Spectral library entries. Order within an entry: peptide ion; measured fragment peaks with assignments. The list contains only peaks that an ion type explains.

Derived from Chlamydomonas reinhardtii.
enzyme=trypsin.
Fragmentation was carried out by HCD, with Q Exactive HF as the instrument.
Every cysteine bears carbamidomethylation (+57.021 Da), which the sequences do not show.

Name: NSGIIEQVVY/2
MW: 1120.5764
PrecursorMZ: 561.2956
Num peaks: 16
101.07 23 Imm-Q
102.06 19 Imm-E
136.08 100 Imm-Y
174.09 11 a2
182.08 100 y1
202.08 37 b2
259.10 41 b3
281.15 23 y2
344.19 13 a4
371.19 20 int IEQ
372.19 37 b4
468.25 12 b5-NH3
485.27 19 b5
596.31 12 b6-H2O
725.35 16 b7-NH3
742.37 15 b7
Confidence: secure, 99%

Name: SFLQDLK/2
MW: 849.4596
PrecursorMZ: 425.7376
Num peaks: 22
101.07 1 Imm-Q
120.08 38 Imm-F
129.10 9 y1-H2O
130.09 4 y1-NH3
147.11 11 y1
207.11 100 a2
233.16 3 int FL-CO
235.11 13 b2
242.15 6 int LQ
242.19 2 y2-H2O
244.09 5 int QD
260.20 19 y2
261.16 1 int FL
330.18 1 b3-H2O
357.18 20 int LQD
375.22 10 y3
470.26 2 int LQDL
485.27 5 y4-H2O
486.26 7 y4-NH3
503.28 6 y4
616.37 26 y5
763.43 2 y6
Confidence: secure, 99%

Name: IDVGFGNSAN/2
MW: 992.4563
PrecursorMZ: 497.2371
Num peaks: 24
116.03 4 y1-NH3
120.08 16 Imm-F
131.08 3 int SA-CO
133.06 100 y1
159.08 5 int SA
172.07 5 int GN
177.10 7 int GF-CO
187.07 8 y2-NH3
187.11 3 int DV-CO
201.12 10 a2
202.08 3 int NS
204.10 7 y2
205.10 8 int GF
215.10 3 int DV
229.12 21 b2
241.09 4 int GNS-H2O
259.10 4 int GNS
272.12 7 int DVG
273.12 3 y3-H2O
291.13 2 y3
319.14 3 int FGN
328.19 2 b3
376.16 3 int GFGN
419.19 4 int DVGF
Confidence: secure, 99%

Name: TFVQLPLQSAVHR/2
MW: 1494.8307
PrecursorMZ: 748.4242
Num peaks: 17
101.07 15 Imm-Q
110.07 21 Imm-H
120.08 10 Imm-F
175.12 24 y1
221.13 30 a2
249.12 51 b2
348.19 16 b3
375.20 6 int FVQ
454.26 7 y8(2+)
476.24 16 b4
569.31 6 y5
697.37 6 y6
739.41 9 parent-H2O(2+)
890.48 6 y8-NH3
907.51 100 y8
1020.60 19 y9
1148.66 12 y10
Confidence: secure, 99%

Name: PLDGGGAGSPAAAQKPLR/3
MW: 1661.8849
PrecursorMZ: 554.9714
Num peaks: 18
101.07 15 Imm-Q
175.12 48 y1
183.15 100 a2
211.14 31 b2
214.12 12 int AAA
240.13 13 int PAA
243.11 13 int GGGA
326.17 13 b3
356.73 12 y6(2+)
385.25 38 y3
392.24 15 y7(2+)
476.29 31 y9(2+)
513.36 24 y4
669.37 17 y15(2+)
712.45 21 y6
783.48 40 y7
951.57 53 y9
1095.63 24 y11
Confidence: secure, 99%